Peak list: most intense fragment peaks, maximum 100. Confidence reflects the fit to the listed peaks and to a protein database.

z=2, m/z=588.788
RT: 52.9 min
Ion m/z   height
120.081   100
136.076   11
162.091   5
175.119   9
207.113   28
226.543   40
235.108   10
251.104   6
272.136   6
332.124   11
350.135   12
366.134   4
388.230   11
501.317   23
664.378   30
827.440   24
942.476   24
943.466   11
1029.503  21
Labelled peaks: y1 +R 175.119, y3 +VN 388.230, y4 +I 501.317, y5 +Y 664.378, y6 +Y 827.440, y7 +D 942.476, y8 +S 1029.503, b2 +FS 235.108, b3 +D 350.135, y2-NH3 272.136, b3-H2O 332.124, a2 207.113, immonium F 120.081, immonium Y 136.076
Call: FSDYYIVNR, almost certain
Modified residues: none | Matched intensity: 83% | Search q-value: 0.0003 | Taxon: Fervidobacterium gondwanense | Precursor neutral mass: 1175.561 Da | Order not shown by the fragments: V7-N8

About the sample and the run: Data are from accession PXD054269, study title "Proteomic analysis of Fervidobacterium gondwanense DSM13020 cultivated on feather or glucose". The specimen is from Fervidobacterium gondwanense DSM 13020. Experimental condition: strain: DSM 13020; genome: CP126501. Enzyme: trypsin. Instrument of acquisition: Orbitrap Exploris 480.